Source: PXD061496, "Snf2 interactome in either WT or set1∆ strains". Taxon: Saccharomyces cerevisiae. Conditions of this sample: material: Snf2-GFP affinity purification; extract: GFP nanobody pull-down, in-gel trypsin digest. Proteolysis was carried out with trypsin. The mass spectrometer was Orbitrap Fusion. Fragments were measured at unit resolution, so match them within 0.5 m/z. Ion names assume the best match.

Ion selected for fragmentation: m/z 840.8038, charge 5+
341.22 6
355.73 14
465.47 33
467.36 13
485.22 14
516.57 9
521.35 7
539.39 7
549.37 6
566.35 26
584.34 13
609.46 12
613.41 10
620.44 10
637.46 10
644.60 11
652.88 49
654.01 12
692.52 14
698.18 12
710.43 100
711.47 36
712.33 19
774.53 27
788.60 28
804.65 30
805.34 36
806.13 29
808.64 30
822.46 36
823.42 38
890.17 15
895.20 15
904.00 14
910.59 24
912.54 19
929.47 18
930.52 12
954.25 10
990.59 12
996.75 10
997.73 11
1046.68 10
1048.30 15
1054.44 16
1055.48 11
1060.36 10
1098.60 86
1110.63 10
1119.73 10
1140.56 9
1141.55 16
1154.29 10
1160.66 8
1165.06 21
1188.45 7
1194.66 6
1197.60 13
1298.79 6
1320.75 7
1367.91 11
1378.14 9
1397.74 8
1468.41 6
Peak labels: 341.22 b3-H2O | 355.73 y5++ | 467.36 y3-H2O | 485.22 y3 | 584.34 b5-NH3 | 613.41 y4 | 710.43 y5 | 711.47 y5 isotope | 774.53 y13++ | 808.64 b22+++ | 910.59 y7 | 954.25 y16++ or y25+++ | 990.59 b18++ | 1054.44 b9 or y18++ | 1110.63 y9 | 1194.66 b11-H2O | 1320.75 y11
Interpretation: NPFNKPNIETGENHN(deam)GQSISNEN(deam)DVKPISIEAPQFYR (prob. 10%); or NPFNKPN(deam)IETGENHNGQSISNEN(deam)DVKPISIEAPQFYR (prob. 5%); or NPFN(deam)KPNIETGENHNGQSISNEN(deam)DVKPISIEAPQFYR (prob. 5%); or N(deam)PFNKPNIETGENHNGQSISNEN(deam)DVKPISIEAPQFYR (prob. 5%)
These differ only in where the modification sits.
Observed mass: 4198.983 Da